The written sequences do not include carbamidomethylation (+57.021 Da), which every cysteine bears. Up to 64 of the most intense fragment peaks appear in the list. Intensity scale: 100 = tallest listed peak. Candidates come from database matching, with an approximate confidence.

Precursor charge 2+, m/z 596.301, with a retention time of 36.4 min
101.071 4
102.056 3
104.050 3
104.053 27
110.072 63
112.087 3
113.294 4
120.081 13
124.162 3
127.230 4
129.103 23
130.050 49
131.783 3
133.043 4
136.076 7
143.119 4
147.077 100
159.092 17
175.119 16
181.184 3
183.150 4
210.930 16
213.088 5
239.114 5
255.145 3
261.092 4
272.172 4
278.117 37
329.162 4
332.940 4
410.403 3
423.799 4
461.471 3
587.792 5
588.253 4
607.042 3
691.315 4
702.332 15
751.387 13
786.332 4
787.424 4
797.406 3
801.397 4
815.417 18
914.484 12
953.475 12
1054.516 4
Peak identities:
imm. Q 101.071
imm. E 102.056
imm. M 104.053
y1-NH3 130.050
y1 147.077
y2-NH3 261.092
y2 278.117
p-NH3++ 587.792
b6 702.332
a7 787.424
b7-H2O 797.406
b7 815.417
b8 914.484
Top hit: KVEETDIVMQ
Posterior probability: 0.80
Measured neutral mass: 1190.587 Da

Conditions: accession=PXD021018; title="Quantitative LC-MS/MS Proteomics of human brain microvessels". Sample: Homo sapiens. Recorded for this sample: material: brain microvessels; extract: tryptic peptides (FASP). The digest was prepared with trypsin. Measured on Q Exactive HF (HCD).